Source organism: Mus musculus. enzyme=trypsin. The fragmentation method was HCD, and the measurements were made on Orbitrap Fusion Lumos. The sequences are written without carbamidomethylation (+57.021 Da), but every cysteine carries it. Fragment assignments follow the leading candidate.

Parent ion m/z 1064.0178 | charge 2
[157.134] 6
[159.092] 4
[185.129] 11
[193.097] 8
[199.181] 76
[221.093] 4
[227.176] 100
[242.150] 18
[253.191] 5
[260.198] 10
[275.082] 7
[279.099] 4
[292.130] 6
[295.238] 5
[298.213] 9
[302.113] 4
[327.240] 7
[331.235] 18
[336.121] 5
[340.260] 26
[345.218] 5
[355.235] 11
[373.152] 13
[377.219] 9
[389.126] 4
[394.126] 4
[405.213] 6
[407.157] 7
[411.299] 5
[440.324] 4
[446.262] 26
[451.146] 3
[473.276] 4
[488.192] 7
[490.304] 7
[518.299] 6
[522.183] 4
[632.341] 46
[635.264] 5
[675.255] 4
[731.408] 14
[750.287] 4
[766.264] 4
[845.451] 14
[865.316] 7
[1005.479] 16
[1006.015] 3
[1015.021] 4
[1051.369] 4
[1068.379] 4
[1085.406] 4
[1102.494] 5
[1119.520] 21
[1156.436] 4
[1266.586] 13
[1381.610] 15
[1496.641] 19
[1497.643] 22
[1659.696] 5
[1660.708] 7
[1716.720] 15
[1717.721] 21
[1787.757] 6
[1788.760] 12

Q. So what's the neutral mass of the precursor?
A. Result 2126.021 Da; calc: (m/z − 1.00728) × 2.

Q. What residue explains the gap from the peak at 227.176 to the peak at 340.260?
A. Subtraction gives 113.084, which matches the residue mass of leucine or isoleucine (L/I) (113.084).

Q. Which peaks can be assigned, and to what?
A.
| m/z | ion |
|---|---|
| 227.176 | b2 |
| 199.181 | a2 |
| 632.341 | y5 |
| 340.260 | b3 |
| 446.262 | y4 |
| 1497.643 | y12 isotope |
| 1119.520 | y9 |
| 1717.721 | y14 isotope |
| 1496.641 | y12 |
| 331.235 | y3 |
| 242.150 | int LAG |
| 1005.479 | y8 |
| 1716.720 | y14 |
| 1381.610 | y11 |
| 845.451 | y7 |
| 731.408 | y6 |
| 1266.586 | y10 |
| 373.152 | int WDA |
| 1788.760 | y15 isotope |
| 185.129 | int LA |
| 355.235 | int LLAG |
| 260.198 | y2 |
| 298.213 | int LLA |
| 193.097 | int GY-CO |
| 275.082 | int NC |
| 488.192 | int NCNV |
| 407.157 | int AGYD |
| 1660.708 | y13 isotope |
| 405.213 | int LAGY |
| 157.134 | int LA-CO |
| 292.130 | int AGY |
| 1787.757 | y15 |
| 1659.696 | y13 |
| 1102.494 | y9-NH3 |
| 336.121 | int GYD |
| 411.299 | b4 |
| 302.113 | int WD |
| 279.099 | int YD |
| 159.092 | immonium W |
| 221.093 | int GY |
| 389.126 | int NCN |
| 394.126 | int YDD |
| 451.146 | int GYDD |

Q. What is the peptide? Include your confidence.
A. LLLAGYDDFNCNVWDALK
Confidence: 99%
Next best: none

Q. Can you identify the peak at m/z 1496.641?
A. m/z 1496.641 represents y12, namely the last 12 residues (DDFNCNVWDALK), charge 1+.

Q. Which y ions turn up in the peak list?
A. y2, y3, y4, y5, y6, y7, y8, y9, y10, y11, y12, y13, y14 and y15.